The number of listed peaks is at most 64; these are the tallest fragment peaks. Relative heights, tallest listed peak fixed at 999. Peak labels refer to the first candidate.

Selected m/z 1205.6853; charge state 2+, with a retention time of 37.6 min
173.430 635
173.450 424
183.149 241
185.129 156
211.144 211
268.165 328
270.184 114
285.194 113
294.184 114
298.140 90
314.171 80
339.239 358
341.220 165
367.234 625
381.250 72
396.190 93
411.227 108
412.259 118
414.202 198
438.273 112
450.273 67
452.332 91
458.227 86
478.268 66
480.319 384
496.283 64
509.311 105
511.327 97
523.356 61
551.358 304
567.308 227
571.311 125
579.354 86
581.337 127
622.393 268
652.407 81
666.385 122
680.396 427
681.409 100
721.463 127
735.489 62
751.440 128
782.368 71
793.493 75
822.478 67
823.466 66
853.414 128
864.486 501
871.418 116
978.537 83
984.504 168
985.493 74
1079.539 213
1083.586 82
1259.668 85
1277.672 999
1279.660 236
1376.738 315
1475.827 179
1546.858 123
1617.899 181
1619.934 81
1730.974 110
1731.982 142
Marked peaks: b2 185.13, int. PIG 268.17, int. IGV 270.18, y2 294.18, int. AEP 298.14, b3 314.17, int. GVIA 341.22, int. PIGV 367.23, b4 411.23, int. PTTN 414.20, int. PTSTA 458.23, int. PIGVI 480.32, int. PIGVIA 551.36, int. PTSTAI 571.31, y5 579.35, b6 581.34, a7 652.41, y6 666.39, b7 680.40, b8 793.49, y8 864.49, y9 978.54, y12-18 1259.67, y12 1277.67, y13 1376.74, y14 1475.83, b16 1546.86, y16 1617.90, y17 1730.97, y17 M+1 1731.98
What it could be:
* IAEPIGVIAAVVPTTNPTSTAIFK (confidence 0.99)
Formula: C111H184N26O33; Monoisotopic mass: 2409.3519 Da; Organism: Clostridioides difficile; Neutral mass: 2409.356 Da; Residues whose order the peaks leave open: I1-A2, I5-G6, P13-T15, P17-T18, T20-I22, F23-K24

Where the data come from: Species sampled: Clostridioides difficile 630. Conditions of this sample: strain: 630; material: cell lysate; extract: RNA-bait pull-down eluate (streptavidin beads). Peptides were produced with trypsin as the protease. Which instrument and fragmentation? Orbitrap Fusion and HCD.